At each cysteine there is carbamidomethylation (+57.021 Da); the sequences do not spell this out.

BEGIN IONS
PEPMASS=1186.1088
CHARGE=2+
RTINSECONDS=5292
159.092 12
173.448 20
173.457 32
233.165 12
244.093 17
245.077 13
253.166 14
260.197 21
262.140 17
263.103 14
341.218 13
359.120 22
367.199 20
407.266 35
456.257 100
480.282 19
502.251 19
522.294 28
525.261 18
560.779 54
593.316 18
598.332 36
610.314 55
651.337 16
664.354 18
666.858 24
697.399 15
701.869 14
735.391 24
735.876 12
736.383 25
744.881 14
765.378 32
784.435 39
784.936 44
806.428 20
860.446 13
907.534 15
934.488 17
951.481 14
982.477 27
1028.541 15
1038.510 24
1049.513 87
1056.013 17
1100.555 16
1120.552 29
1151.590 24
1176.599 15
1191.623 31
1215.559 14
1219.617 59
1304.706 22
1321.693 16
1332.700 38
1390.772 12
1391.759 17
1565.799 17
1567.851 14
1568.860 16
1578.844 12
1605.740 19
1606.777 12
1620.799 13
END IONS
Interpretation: LRADHAAAQDAVLSSVNEDFLK via the M+1 peak (good)
Chemical formula: C102H164N30O35 | Explained intensity: 63% | Bonds covered: 16 of 21 | Measured neutral mass: 2370.203 Da (M+1 peak)
Peak labels: 456.257 b4 | 1049.513 b10 | 1219.617 b12 | 610.314 b12++ | 560.779 b11++ | 1332.700 b13 | 407.266 y3 | 765.378 y6 | 1191.623 a12 | 1120.552 b11 | 522.294 y4 | 982.477 b19++ | 1038.510 y9 | 735.391 b7 | 1151.590 y10 | 666.858 b13++ | 1304.706 a13 | 359.120 NED internal | 260.197 y2 | 806.428 b8 | 593.316 b5 | 664.354 b6 | 244.093 QD internal | 1056.013 b20++ | 934.488 b9 | 651.337 y5 | 1321.693 y12 | 1176.599 precursor-H2O++ | 253.166 b2-NH3 | 744.881 b15-H2O++ | 951.481 y8 | 263.103 DF internal | 860.446 b17++ | 245.077 ED internal

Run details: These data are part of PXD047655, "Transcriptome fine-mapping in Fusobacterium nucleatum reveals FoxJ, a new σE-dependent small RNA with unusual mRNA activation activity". Sample: Fusobacterium nucleatum subsp. nucleatum ATCC 23726. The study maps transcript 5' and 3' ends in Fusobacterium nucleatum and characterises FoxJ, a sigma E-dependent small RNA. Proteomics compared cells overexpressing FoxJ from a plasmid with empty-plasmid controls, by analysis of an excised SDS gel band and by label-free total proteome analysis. Recorded for this sample: strain: ATCC 23726; material: cells; genome: NZ_CP028109.1. The sample was digested using trypsin. The instrument in this experiment was Orbitrap Fusion; ions were fragmented by HCD.